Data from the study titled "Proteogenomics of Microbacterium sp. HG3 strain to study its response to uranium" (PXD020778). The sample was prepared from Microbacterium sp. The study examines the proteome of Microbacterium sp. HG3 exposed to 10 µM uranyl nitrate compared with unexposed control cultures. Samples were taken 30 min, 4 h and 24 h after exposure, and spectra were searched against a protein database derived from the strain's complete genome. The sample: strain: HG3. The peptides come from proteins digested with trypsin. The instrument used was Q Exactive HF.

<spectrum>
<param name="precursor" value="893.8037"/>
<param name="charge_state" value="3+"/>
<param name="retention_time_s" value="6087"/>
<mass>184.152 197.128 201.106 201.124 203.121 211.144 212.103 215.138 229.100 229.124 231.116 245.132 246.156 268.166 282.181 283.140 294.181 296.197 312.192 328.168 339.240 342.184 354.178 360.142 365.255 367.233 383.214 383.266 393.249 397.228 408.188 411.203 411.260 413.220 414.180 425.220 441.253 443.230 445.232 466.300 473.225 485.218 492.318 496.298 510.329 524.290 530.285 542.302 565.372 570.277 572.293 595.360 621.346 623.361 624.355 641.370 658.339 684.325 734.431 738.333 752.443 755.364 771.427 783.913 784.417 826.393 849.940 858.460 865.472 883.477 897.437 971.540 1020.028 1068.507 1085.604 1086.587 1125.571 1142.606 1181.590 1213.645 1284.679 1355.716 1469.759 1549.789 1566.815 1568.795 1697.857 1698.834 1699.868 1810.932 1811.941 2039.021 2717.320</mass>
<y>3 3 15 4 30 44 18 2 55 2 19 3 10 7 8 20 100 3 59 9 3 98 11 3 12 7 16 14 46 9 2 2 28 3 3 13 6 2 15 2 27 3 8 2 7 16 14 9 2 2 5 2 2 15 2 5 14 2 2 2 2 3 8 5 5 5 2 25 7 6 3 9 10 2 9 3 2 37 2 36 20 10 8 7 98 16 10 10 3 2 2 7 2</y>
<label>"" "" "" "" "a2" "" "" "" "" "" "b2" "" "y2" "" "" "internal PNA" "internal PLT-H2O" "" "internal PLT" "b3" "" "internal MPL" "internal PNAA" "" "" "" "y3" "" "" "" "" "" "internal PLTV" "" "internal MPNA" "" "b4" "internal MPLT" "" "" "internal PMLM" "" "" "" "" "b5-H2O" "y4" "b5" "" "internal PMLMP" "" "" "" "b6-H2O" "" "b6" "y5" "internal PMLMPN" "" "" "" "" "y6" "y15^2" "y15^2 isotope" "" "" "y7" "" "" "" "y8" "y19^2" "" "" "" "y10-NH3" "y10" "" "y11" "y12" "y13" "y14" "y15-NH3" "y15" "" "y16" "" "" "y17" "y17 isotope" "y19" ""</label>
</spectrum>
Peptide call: VMPLTVPMLMPNAAAGNLSLQFHAR (confident)
Formula: C119H195N33O31S3 | Calculated mass: 2678.3859 Da | Mass error: +1.3 ppm | Intensity explained: 66% | Bonds covered: 20 of 24 | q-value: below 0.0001 | Neutral mass: 2678.389 Da